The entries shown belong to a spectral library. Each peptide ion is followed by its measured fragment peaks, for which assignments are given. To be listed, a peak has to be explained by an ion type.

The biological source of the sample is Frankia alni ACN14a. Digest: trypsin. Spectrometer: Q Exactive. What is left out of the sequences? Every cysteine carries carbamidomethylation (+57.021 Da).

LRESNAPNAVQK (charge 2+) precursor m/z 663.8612
101.071 25 Imm-Q
129.103 58 y1-H2O
130.086 29 y1-NH3
147.113 57 y1
212.102 27 int. PN
257.161 64 y2-H2O
258.144 95 y2-NH3
275.170 47 y2
283.140 11 int. NAP
374.238 15 y3
441.723 33 b8++
468.724 13 b9-NH3++
477.244 68 b9++
600.299 28 b5
643.352 11 a6
655.353 51 p-NH3++
656.367 28 y6
671.349 57 b6
882.434 26 b8
953.481 70 b9
1024.553 69 a10
1052.551 100 b10
1180.618 26 b11
Probability: 99%

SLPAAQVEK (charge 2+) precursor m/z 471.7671
70.066 46 Imm-P
72.081 10 Imm-V
84.081 5 Imm-K-NH3
86.097 17 Imm-L/I
101.071 3 Imm-Q
102.055 2 Imm-E
129.102 10 y1-H2O
130.087 5 y1-NH3
141.102 13 int. PA-CO
147.113 14 y1
169.097 16 int. PA
173.129 97 a2
183.113 2 b2-H2O
200.103 3 int. AQ
201.123 16 b2
228.135 1 int. QV
240.134 6 int. PAA
258.145 4 y2-H2O
271.139 3 int. AAQ
276.156 4 y2
299.172 3 int. AQV
368.192 12 int. PAAQ
371.708 100 y7++
375.228 4 y3
467.260 9 int. PAAQV
503.283 3 y4
574.318 24 y5
596.308 6 int. PAAQVE
645.357 24 y6
742.410 30 y7
Probability: 99%